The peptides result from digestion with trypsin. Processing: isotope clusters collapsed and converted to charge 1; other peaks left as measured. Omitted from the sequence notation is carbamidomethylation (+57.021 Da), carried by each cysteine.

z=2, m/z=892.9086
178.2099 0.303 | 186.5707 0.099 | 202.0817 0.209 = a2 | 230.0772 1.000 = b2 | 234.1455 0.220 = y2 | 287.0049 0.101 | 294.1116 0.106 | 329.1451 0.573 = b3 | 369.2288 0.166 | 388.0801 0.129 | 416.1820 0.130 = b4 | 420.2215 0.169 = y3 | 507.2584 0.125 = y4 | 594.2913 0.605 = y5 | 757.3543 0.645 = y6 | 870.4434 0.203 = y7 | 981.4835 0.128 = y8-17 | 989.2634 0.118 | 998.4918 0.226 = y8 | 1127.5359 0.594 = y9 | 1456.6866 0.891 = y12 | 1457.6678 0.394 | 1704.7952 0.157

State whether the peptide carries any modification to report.
No.

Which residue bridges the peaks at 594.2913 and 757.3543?
The two peaks differ by 163.0630; this matches tyrosine (Y), residue mass 163.0633.

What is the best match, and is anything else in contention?
NDVSNQEQLYSSWSK
P(correct): 99%
Could also be: none found

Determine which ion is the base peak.
That peak, m/z 230.0772, is b2: the first 2 residues (ND), charge 1+.

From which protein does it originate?
Uncharacterized protein LOC113508315 (LOC113508315, A0A7E5X338, Trichoplusia ni), residues 345 to 359.

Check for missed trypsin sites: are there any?
Zero missed sites.